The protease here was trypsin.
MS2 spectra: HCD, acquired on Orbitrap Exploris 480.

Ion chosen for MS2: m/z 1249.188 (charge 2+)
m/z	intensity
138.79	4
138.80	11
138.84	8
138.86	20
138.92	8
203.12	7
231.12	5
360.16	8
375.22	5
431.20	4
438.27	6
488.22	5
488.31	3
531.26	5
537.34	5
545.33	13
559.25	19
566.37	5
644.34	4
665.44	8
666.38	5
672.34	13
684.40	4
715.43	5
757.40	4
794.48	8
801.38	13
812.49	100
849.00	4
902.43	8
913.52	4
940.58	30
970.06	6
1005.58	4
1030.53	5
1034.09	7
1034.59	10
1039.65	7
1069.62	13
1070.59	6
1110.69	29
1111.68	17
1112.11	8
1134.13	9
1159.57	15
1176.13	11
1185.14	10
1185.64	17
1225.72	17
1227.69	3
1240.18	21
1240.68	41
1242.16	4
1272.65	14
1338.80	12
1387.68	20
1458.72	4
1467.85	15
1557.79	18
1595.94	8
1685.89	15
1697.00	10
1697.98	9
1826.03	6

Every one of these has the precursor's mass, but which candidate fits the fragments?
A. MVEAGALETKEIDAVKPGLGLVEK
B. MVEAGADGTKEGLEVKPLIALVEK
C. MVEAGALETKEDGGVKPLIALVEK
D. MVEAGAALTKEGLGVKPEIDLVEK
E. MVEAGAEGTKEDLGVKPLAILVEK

Choose A, MVEAGALETKEIDAVKPGLGLVEK. The matched b and y ions number 37 for A, 13 for B, 25 for C, 13 for D and 13 for E.

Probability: 0.99
Annotation: {"812.49": "y(8)", "1240.68": "prec-NH3++", "940.58": "y(9)", "1110.69": "y(11)", "1240.18": "prec-H2O++", "1387.68": "b(13)", "559.25": "b(6)", "1557.79": "b(15)", "1225.72": "y(12)", "1685.89": "b(16)", "1467.85": "y(14)", "1159.57": "b(11)", "1272.65": "b(12)", "801.38": "b(8)", "672.34": "b(7)", "1069.62": "y(21)++", "545.33": "y(5)", "1338.80": "y(13)", "1176.13": "b(23)++", "1034.59": "y(20)++ 13C", "1697.00": "y(16)", "1134.13": "y(22)++", "360.16": "b(3)", "794.48": "y(8)-H2O", "1595.94": "y(15)", "902.43": "b(9)", "1039.65": "y(10)", "1034.09": "y(20)++", "203.12": "a(2)", "970.06": "y(18)++", "1826.03": "y(17)", "438.27": "internal PGLGL", "231.12": "b(2)", "375.22": "y(3)", "537.34": "internal PGLGLV", "1030.53": "b(10)", "531.26": "a(6)", "488.22": "b(5)", "715.43": "y(7)", "431.20": "b(4)", "1458.72": "b(14)", "1005.58": "y(19)++", "849.00": "y(16)++", "644.34": "a(7)", "913.52": "y(17)++", "488.31": "y(4)"}